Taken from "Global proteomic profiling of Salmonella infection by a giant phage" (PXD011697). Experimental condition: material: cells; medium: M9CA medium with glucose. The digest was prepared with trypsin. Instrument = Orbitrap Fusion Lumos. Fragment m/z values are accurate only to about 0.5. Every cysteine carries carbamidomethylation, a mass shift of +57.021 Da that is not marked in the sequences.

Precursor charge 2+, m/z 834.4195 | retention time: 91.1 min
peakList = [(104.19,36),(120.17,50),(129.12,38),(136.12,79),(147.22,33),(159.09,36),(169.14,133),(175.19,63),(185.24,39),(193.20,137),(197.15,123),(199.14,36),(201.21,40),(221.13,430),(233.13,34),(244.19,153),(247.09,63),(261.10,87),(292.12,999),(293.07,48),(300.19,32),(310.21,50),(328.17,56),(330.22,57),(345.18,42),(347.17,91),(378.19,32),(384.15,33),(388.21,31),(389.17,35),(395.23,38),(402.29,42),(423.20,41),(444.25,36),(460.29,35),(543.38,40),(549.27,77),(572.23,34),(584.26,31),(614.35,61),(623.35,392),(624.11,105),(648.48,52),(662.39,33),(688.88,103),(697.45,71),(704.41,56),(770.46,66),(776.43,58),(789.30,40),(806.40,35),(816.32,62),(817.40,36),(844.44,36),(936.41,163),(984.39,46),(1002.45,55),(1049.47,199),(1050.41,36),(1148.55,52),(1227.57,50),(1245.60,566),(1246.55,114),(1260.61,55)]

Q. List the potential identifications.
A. GYAMPVLCNLFGTPK 99%

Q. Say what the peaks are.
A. 292.12 b_3 | 1245.60 y_11 | 221.13 b_2 | 623.35 y_11^2 | 1049.47 y_9 | 936.41 y_8 | 244.19 y_2 | 193.20 a_2 | 1246.55 y_11 13C | 688.88 y_12^2 | 136.12 Y immonium | 549.27 y_5 | 776.43 y_7 | 328.17 y_3-NH3 | 1148.55 y_10 | 120.17 F immonium | 1227.57 y_11-H2O | 402.29 y_4 | 345.18 y_3 | 423.20 b_4 | 395.23 a_4 | 129.12 y_1-H2O | 1050.41 y_9 13C | 384.15 y_4-H2O | 147.22 y_1 | 662.39 y_6

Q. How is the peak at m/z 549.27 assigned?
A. At m/z 549.27 the ion is y_5, which denotes the last 5 residues (FGTPK), charge 1+.

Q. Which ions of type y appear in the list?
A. y1, y2, y3, y4, y5, y6, y7, y8, y9, y10, y11 and y12.